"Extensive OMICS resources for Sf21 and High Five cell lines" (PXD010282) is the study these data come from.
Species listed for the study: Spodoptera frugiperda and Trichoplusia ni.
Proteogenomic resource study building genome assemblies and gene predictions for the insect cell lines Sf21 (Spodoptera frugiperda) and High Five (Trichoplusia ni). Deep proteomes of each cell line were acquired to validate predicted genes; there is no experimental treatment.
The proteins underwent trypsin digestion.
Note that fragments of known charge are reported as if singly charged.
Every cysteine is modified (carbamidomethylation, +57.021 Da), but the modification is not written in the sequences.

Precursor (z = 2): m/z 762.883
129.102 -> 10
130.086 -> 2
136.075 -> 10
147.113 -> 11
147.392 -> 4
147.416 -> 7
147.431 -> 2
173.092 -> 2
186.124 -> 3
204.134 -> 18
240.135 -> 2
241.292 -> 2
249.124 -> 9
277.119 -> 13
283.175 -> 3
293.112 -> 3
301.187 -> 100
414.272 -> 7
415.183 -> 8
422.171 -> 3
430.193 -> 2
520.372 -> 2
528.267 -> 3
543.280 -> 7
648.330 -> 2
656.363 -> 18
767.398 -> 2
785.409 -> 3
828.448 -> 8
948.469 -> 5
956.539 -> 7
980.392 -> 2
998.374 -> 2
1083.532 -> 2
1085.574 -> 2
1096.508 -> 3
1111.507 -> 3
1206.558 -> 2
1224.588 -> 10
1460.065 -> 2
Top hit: EFYEKN(deam)GELLPGK (prob. 90%)
Share of listed intensity explained: 77%
Protein match: RNA polymerase II transcriptional coactivator-like (LOC113502871, A0A7E5WI86)
Position in protein: 106-118
Species: Trichoplusia ni
Precursor neutral mass: 1523.751 Da
Peak annotations:
129.102 -> 10 [y1-H2O]
130.086 -> 2 [y1-NH3]
136.075 -> 10 [immonium Y]
147.113 -> 11 [y1]
147.392 -> 4 [none]
147.416 -> 7 [none]
147.431 -> 2 [none]
173.092 -> 2 [none]
186.124 -> 3 [y2-H2O]
204.134 -> 18 [y2]
240.135 -> 2 [none]
241.292 -> 2 [none]
249.124 -> 9 [a2]
277.119 -> 13 [b2]
283.175 -> 3 [y3-H2O]
293.112 -> 3 [int. YE]
301.187 -> 100 [y3]
414.272 -> 7 [y4]
415.183 -> 8 [int. N(deam)GEL]
422.171 -> 3 [b3-H2O]
430.193 -> 2 [int. EKN(deam)G]
520.372 -> 2 [none]
528.267 -> 3 [none]
543.280 -> 7 [none]
648.330 -> 2 [none]
656.363 -> 18 [none]
767.398 -> 2 [none]
785.409 -> 3 [none]
828.448 -> 8 [y8]
948.469 -> 5 [none]
956.539 -> 7 [y9]
980.392 -> 2 [b8-H2O]
998.374 -> 2 [none]
1083.532 -> 2 [none]
1085.574 -> 2 [y10]
1096.508 -> 3 [none]
1111.507 -> 3 [b9]
1206.558 -> 2 [b10-H2O]
1224.588 -> 10 [b10]
1460.065 -> 2 [none]